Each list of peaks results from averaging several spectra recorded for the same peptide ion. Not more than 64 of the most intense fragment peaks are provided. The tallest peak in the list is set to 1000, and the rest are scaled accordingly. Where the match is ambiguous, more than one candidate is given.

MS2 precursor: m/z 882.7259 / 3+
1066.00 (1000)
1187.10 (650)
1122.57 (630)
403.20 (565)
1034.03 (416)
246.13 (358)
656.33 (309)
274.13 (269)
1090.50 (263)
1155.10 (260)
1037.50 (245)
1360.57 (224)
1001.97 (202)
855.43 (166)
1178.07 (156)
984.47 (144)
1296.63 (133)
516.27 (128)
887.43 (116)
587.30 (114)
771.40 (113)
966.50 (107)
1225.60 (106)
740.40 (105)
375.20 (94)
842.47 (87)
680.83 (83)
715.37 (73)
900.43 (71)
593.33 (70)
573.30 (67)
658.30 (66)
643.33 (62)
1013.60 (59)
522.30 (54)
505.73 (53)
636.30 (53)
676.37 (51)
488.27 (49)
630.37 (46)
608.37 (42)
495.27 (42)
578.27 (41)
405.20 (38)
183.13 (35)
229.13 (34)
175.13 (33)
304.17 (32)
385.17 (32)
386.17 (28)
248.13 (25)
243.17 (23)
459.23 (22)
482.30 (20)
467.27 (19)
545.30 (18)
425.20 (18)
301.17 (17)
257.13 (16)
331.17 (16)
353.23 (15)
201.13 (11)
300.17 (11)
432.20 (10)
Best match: C[+57.0215]LELGAASAHYIAGTM[+15.9949]EDM[+15.9949]AFAER, 99%
Modified residues: carbamidomethylation on C1, oxidation on M16 and oxidation on M19
Molecular formula: C111H172N30O39S3
Theoretical neutral mass: 2645.1560 Da
Intensity explained: 69%
Cleavages seen: 17 of 23
Protein: 11-beta-hydroxysteroid dehydrogenase 1 (Hsd11b1, P16232)
Residues: 74-97
Species: Rattus norvegicus
Annotated peaks:
mz,ion
175.13,y1
304.17,y2
375.20,y3
522.30,y4
593.33,y5
740.40,y6
855.43,y7
984.47,y8
1360.57,y12
680.83,y12^2
1001.97,y18^2
1037.50,y19^2
1066.00,y20^2
1122.57,y21^2
1187.10,y22^2
274.13,b2
403.20,b3
516.27,b4
573.30,b5
715.37,b7
505.73,b10^2
587.30,b11^2
1178.07,y22-18^2
385.17,b3-18
246.13,a2
488.27,a4
887.43,y15^2 or b17-18^2
966.50,y17^2 or y8-18

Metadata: Organism(s): Rattus norvegicus. Fragmentation was carried out by CID. The fragment scans are low resolution (about ±0.5 m/z).